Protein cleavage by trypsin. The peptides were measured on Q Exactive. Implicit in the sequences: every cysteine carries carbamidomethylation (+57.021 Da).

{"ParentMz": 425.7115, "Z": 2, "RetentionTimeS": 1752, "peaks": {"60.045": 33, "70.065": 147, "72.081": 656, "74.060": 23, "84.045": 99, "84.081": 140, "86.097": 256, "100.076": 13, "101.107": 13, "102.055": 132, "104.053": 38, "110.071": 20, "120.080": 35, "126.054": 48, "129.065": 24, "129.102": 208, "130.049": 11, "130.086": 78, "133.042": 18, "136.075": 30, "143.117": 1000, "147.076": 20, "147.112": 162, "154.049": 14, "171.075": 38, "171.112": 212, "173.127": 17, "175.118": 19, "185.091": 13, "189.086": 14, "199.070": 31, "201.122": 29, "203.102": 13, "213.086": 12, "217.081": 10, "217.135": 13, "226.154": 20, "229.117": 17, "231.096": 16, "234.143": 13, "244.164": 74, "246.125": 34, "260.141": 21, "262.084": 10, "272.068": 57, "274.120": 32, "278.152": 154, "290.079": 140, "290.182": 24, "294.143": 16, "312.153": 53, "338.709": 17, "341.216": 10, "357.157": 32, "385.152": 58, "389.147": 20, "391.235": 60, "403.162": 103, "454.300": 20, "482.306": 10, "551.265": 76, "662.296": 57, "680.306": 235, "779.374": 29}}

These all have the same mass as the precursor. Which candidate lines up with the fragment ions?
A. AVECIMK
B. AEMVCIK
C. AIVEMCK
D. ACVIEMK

AVECIMK (A). b and y ions matched to peaks: 7 for A, 2 for B, 2 for C and 3 for D.

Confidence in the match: very high
Labelled peaks: 147.112 is y_1, 278.152 is y_2, 391.235 is y_3, 551.265 is y_4, 680.306 is y_5, 779.374 is y_6, 171.112 is b_2, 129.102 is y_1-H2O, 130.086 is y_1-NH3, 260.141 is y_2-H2O, 662.296 is y_5-H2O, 143.117 is a_2, 201.122 is VE-CO internal, 229.117 is VE internal, 246.125 is CI-CO internal, 262.084 is EC-CO internal, 272.068 is EC-H2O internal, 274.120 is CI internal, 290.079 is EC internal, 385.152 is ECI-H2O internal, 389.147 is VEC internal, 403.162 is ECI internal, 72.081 is immonium V, 84.045 is immonium E-H2O, 84.081 is immonium K-NH3, 86.097 is immonium L/I, 101.107 is immonium K, 102.055 is immonium E, 104.053 is immonium M, 133.042 is immonium C(cam)